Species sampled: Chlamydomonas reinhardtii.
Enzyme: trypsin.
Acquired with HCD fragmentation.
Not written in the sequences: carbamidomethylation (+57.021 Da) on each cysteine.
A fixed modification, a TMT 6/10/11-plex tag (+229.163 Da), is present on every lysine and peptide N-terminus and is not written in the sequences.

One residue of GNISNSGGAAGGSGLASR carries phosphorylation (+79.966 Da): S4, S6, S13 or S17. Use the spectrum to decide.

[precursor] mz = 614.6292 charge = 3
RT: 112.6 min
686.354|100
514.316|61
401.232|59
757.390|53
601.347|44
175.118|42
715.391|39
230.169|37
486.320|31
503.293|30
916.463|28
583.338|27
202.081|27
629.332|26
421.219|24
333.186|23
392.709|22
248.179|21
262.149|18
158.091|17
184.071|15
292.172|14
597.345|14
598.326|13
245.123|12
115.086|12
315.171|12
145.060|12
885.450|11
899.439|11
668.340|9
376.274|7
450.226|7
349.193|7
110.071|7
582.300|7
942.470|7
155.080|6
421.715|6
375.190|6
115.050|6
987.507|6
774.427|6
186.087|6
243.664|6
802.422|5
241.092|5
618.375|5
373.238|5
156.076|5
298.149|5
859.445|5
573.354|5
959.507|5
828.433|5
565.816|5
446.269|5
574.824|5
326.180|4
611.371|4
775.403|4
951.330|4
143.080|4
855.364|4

y2 at 262.149, y3 at 333.186 and y5 at 503.293 can be explained by S13 but not by S17. The signal assigned to b6 at 802.422, b8 at 916.463 and b9 at 987.507 is compatible with S13 and not with S6. When tested against b4 at 601.347, b5 at 715.391 and b8 at 916.463, the placement at S13 holds and the placement at S4 does not. So it is S13: GNISNSGGAAGGS[Phospho]GLASR.

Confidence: 99%
Marked peaks: 115.050 -> GG internal; 115.086 -> AA-CO internal; 143.080 -> AA internal; 145.060 -> SG internal; 158.091 -> y1-NH3; 175.118 -> y1; 184.071 -> SN-H2O internal; 186.087 -> GGA internal; 202.081 -> SN internal; 230.169 -> whole tag; 245.123 -> y2-NH3; 262.149 -> y2; 315.171 -> y7-H3PO4++; 333.186 -> y3; 373.238 -> a2; 401.232 -> b2; 446.269 -> y4; 486.320 -> a3; 503.293 -> y5; 514.316 -> b3; 573.354 -> a4; 583.338 -> b4-H2O; 601.347 -> b4; 629.332 -> y7-H3PO4; 686.354 -> y8-H3PO4; 715.391 -> b5; 757.390 -> y9-H3PO4; 774.427 -> a6; 802.422 -> b6; 828.433 -> y10-H3PO4; 855.364 -> y9; 859.445 -> b7; 885.450 -> y11-H3PO4; 899.439 -> b8-NH3; 916.463 -> b8; 942.470 -> y12-H3PO4; 959.507 -> a9; 987.507 -> b9